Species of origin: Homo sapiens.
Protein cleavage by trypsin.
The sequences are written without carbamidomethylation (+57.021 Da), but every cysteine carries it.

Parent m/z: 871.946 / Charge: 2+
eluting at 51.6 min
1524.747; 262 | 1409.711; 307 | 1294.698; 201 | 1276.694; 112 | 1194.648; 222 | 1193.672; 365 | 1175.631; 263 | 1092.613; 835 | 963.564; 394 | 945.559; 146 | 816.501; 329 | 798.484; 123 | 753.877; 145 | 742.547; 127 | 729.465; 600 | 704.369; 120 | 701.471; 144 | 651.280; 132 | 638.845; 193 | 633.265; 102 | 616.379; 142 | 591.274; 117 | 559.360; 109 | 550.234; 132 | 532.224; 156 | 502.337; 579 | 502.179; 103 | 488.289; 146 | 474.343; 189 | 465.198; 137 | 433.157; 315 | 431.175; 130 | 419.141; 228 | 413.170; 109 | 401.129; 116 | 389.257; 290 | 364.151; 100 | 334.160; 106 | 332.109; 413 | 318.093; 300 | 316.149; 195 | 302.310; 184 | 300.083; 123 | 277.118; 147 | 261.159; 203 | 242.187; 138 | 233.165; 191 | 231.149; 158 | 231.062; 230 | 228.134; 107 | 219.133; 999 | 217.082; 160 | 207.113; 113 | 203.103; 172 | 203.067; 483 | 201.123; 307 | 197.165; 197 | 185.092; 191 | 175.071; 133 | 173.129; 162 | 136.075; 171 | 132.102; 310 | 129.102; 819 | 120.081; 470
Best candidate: KLFIGGLSFETTDDSL
Confidence in the match: very strong
Not ruled out: n/a
Molecular formula: C79H123N17O27 | Monoisotopic mass: 1741.8774 Da | Share of listed intensity explained: 81% | Bonds covered: 14 of 15 | Protein match: Heterogeneous nuclear ribonucleoprotein A3 (HNRNPA3, P51991) | Observed mass: 1741.877 Da | Peptide ends: one end was not made by the enzyme | Order not shown by the fragments: K1-L2
Fragment assignments: 120.081 (imm F), 132.102 (y1), 175.071 (DS-CO internal), 185.092 (TT-H2O internal), 201.123 (y2-H2O), 203.067 (DS internal), 203.103 (TT internal), 217.082 (TD internal), 219.133 (y2), 228.134 (IGG internal), 231.062 (DD internal), 233.165 (LF-CO internal), 242.187 (b2), 261.159 (LF internal), 277.118 (FE internal), 300.083 (DDS-H2O internal), 316.149 (y3-H2O), 318.093 (DDS internal), 332.109 (TDD internal), 334.160 (y3), 364.151 (SFE internal), 389.257 (b3), 419.141 (TDDS internal), 431.175 (y4-H2O), 433.157 (TTDD internal), 465.198 (SFET internal), 474.343 (a4), 502.337 (b4), 532.224 (y5-H2O), 550.234 (y5), 559.360 (b5), 616.379 (b6), 633.265 (y6-H2O), 638.845 (b12-H2O 2+), 651.280 (y6), 701.471 (a7), 729.465 (b7), 753.877 (b14-H2O 2+), 798.484 (b8-H2O), 816.501 (b8), 945.559 (b9-H2O), 963.564 (b9), 1092.613 (b10), 1175.631 (b11-H2O), 1193.672 (b11), 1276.694 (b12-H2O), 1294.698 (b12), 1409.711 (b13), 1524.747 (b14)